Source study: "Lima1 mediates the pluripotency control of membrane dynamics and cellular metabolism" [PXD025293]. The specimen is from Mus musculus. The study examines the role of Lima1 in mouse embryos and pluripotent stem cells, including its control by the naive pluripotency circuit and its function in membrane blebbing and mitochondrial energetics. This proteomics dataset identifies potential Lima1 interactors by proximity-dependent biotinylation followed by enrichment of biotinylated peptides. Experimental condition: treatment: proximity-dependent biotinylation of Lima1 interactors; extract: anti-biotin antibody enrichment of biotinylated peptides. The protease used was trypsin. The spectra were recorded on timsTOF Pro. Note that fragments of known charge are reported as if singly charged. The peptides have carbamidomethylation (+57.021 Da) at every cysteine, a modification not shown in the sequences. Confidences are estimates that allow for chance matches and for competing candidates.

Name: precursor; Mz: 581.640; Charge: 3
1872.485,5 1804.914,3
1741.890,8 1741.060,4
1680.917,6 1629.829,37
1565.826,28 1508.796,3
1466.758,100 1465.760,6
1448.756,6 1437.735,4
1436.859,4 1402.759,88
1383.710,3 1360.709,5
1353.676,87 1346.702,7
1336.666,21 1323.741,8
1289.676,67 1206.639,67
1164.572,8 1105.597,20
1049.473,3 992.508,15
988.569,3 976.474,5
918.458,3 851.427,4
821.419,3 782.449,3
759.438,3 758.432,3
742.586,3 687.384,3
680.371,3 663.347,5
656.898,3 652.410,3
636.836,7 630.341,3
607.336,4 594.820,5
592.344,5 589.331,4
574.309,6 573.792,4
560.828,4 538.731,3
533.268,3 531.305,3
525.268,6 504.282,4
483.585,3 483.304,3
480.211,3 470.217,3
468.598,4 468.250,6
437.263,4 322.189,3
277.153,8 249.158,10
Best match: LYIM[Oxidation]TLGCLAPYRR - 99%
Mods: oxidation on M4 | Elemental formula: C78H127N21O20S2 | Share of listed intensity explained: 75% | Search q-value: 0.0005 | Protein match: N-alpha-acetyltransferase 50 (Naa50, Q6PGB6) | Neutral mass: 1741.898 Da
Matched peaks: 249.158 (a2), 277.153 (b2), 468.250 (y7^2), 574.309 (y4-17), 594.820 (y10-18^2), 758.432 (y6-17), 918.458 (y7-17), 992.508 (y8), 1105.597 (y9), 1206.639 (y10), 1289.676 (y11-64), 1336.666 (y11-17), 1353.676 (y11), 1402.759 (y12-64), 1448.756 (y12-18), 1466.758 (y12), 1565.826 (y13-64), 1629.829 (y13)